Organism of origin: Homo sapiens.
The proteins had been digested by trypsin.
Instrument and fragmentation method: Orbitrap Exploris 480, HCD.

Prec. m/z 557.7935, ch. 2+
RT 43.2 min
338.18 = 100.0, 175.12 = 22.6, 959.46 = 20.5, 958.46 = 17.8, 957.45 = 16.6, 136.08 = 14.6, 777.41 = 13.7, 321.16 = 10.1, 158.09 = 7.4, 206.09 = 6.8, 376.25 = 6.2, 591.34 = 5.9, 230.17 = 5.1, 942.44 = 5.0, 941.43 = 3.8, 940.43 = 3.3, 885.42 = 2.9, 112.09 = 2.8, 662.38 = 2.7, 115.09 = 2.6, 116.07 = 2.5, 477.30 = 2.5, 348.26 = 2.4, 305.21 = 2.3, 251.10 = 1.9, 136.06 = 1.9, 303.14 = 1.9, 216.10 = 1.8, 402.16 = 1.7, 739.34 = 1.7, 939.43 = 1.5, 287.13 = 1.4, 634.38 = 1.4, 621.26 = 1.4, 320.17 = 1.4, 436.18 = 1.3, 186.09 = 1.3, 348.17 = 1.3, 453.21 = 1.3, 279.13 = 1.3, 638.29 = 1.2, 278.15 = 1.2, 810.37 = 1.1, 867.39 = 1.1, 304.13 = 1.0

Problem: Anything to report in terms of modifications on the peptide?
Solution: Yes; a TMTpro tag on the N-terminus.

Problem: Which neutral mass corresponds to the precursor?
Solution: The value is 1113.572 Da, the product of (m/z − 1.00728) and 2.

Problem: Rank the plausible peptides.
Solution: [TMTpro]-ATNADYR (secure, 99%)

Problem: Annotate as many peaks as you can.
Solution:
| m/z | ion |
|---|---|
| 112.09 | R-NH3 immonium |
| 136.08 | Y immonium |
| 158.09 | y1-NH3 |
| 175.12 | y1 |
| 186.09 | int(NA) |
| 216.10 | int(TN) |
| 287.13 | int(TNA) |
| 305.21 | tag ion |
| 320.17 | y2-H2O |
| 321.16 | y2-NH3 |
| 338.18 | y2 |
| 348.26 | a1 |
| 376.25 | b1 |
| 402.16 | int(TNAD) |
| 436.18 | y3-NH3 |
| 453.21 | y3 |
| 477.30 | b2 |
| 591.34 | b3 |
| 621.26 | y5-NH3 |
| 634.38 | a4 |
| 638.29 | y5 |
| 662.38 | b4 |
| 739.34 | y6 |
| 777.41 | b5 |

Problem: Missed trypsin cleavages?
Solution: No missed cleavages.

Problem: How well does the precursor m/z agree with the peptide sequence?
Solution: Expected m/z 557.7942; deviation -1.3 ppm.